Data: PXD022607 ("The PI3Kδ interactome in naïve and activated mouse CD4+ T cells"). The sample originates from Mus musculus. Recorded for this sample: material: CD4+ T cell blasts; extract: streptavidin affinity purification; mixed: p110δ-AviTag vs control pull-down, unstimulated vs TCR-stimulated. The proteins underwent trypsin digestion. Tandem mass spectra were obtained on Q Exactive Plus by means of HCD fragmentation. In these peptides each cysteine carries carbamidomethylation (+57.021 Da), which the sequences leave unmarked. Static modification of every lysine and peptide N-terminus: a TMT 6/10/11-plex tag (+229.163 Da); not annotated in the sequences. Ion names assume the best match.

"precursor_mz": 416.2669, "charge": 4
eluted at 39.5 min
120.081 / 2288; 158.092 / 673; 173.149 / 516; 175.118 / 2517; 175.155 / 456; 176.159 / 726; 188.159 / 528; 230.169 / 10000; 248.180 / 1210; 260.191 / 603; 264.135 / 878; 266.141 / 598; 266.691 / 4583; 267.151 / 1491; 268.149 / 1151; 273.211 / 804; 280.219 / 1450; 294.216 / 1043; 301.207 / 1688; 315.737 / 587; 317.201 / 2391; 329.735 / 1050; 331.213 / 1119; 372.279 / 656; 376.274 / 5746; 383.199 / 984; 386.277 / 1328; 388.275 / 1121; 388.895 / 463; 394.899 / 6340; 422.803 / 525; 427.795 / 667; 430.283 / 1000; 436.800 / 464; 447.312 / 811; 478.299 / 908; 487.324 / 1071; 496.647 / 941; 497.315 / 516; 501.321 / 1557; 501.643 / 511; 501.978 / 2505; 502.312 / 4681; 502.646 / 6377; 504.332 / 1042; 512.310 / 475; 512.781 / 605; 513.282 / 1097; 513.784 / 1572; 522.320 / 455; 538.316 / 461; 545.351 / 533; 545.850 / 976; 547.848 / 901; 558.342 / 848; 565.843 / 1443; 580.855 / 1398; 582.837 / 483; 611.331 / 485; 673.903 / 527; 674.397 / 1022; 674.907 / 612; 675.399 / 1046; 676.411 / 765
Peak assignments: y1 +R = 175.118, y2++ +K = 266.691, y3++ +E = 331.213, y7++ = 538.316, b1++ +K = 294.216, b2++ +A = 329.735, b3++ +L = 386.277, b4++ +T = 436.800, b5++ +E = 501.321, b6++ +E = 565.843, b7+++ +K = 496.647, y1-NH3 = 158.092, b4-H2O++ = 427.795, cleaved tag = 230.169
Call: KALTEEKR
Confidence: 95%
Mass error: -3.6 ppm | Cleavages seen: 7 of 7 | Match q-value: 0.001 | Source protein: Inositol monophosphatase 2 (Impa2, Q91UZ5) | Residues: 38-45 | Observed mass: 1661.038 Da | Order not shown by the fragments: none